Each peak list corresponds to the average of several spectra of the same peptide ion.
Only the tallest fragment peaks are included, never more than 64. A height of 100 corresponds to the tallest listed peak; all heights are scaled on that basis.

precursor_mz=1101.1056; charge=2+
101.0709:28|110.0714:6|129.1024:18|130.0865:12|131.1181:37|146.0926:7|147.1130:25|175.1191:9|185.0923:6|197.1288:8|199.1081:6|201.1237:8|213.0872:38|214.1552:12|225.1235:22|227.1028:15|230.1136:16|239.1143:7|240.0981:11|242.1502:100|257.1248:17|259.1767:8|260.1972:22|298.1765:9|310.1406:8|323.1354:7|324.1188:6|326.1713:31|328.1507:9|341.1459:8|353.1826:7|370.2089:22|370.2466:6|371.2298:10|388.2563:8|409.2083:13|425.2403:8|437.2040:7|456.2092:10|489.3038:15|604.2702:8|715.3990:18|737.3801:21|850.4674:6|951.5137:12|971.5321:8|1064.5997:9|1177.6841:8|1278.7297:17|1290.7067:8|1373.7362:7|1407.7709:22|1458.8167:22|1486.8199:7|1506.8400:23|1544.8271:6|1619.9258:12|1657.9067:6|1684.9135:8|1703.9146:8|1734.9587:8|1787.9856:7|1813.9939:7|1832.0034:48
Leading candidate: LQQPDIVETLITLPETQLK, carrying a sodium ion in place of a proton (+21.982 Da) at an undetermined site
Assignment confidence: 99%
Competing matches: -
Protein: PTS system galactitol-specific EIIA component (gatA, P69828)
Species: Escherichia coli
Interpreted peaks:
| m/z | ion |
|---|---|
| 101.0709 | imm(Q) |
| 129.1024 | y1-H2O |
| 130.0865 | y1-NH3 |
| 147.1130 | y1 |
| 185.0923 | internal PD-CO |
| 213.0872 | internal PD |
| 214.1552 | a2 |
| 225.1235 | b2-NH3 |
| 230.1136 | internal TQ |
| 242.1502 | b2 |
| 257.1248 | internal QQ |
| 260.1972 | y2 |
| 326.1713 | internal PDI |
| 341.1459 | internal QPD |
| 353.1826 | b3-NH3 |
| 370.2089 | b3 |
| 370.2466 | y3-H2O |
| 371.2298 | y3-NH3 |
| 388.2563 | y3 |
| 425.2403 | internal PDIV |
| 489.3038 | y4 |
| 737.3801 | y6 |
| 850.4674 | y7 |
| 951.5137 | y8 |
| 971.5321 | y17-H2O^2+ |
| 1064.5997 | y9 |
| 1177.6841 | y10 |
| 1278.7297 | y11 |
| 1407.7709 | y12 |
| 1506.8400 | y13 |
| 1619.9258 | y14 |
| 1734.9587 | y15 |
| 1832.0034 | y16 |

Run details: The sample is from Escherichia coli. For these spectra the fragmentation method was HCD.